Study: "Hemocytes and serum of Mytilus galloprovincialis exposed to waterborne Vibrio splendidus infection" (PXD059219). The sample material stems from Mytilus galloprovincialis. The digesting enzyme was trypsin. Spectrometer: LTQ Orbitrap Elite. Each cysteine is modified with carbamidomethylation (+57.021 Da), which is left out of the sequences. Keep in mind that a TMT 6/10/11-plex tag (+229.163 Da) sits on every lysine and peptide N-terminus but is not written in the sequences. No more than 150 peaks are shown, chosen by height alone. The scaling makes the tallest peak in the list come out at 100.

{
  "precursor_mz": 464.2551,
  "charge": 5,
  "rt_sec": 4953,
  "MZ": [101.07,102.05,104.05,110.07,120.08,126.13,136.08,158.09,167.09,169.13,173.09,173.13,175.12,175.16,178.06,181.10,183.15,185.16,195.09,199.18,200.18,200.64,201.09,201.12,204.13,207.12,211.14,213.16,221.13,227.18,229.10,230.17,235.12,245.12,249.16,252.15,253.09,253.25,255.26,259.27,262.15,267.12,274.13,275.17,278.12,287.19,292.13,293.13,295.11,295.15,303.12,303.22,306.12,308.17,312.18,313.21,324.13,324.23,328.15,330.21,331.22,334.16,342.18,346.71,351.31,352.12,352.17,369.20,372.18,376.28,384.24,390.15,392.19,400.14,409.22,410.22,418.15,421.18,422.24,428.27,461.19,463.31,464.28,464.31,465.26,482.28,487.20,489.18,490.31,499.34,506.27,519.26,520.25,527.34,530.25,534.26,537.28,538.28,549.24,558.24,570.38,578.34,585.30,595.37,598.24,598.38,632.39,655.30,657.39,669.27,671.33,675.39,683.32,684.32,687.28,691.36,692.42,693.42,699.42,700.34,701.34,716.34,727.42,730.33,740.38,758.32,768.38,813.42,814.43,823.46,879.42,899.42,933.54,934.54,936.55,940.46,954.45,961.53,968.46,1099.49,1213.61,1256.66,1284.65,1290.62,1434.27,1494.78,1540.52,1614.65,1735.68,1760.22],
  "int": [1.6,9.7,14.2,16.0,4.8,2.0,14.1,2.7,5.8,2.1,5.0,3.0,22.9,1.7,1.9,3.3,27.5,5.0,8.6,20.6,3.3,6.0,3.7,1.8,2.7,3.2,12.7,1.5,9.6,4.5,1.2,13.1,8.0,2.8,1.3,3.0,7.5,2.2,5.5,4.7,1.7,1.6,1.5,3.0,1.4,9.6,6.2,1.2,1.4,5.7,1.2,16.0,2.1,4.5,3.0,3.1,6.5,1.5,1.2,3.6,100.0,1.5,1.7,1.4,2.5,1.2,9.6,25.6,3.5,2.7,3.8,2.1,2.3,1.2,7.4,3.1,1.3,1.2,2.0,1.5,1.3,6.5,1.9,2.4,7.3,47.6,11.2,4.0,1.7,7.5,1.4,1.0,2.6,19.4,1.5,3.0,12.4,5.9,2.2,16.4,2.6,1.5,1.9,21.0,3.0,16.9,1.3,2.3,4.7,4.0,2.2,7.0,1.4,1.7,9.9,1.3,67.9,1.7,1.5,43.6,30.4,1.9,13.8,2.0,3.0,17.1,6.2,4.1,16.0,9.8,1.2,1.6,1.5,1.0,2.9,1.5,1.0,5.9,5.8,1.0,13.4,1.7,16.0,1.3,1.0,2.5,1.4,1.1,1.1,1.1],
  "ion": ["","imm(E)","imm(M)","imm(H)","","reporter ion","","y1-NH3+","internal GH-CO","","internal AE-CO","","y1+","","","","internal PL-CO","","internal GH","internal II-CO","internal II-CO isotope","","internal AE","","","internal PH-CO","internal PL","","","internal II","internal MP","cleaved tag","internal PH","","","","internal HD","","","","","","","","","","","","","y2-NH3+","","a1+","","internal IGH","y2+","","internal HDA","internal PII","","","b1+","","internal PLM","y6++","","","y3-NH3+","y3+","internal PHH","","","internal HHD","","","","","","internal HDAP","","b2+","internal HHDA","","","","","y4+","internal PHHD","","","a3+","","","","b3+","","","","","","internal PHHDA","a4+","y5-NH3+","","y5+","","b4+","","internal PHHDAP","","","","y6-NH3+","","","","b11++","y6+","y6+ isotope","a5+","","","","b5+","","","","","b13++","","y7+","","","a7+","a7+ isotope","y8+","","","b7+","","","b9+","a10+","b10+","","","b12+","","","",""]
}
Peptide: TPVAEPHHDAPLMPIIGHR
Reliability: 99%
Modifications: only the fixed ones
Monoisotopic mass: 2316.2364 Da
Precursor mass error: +1.2 ppm
Intensity explained: 65%
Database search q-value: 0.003
Source protein: C1q domain-containing protein (MGAL_10B068460, A0A8B6BRR3)
Termini: one end was not made by the enzyme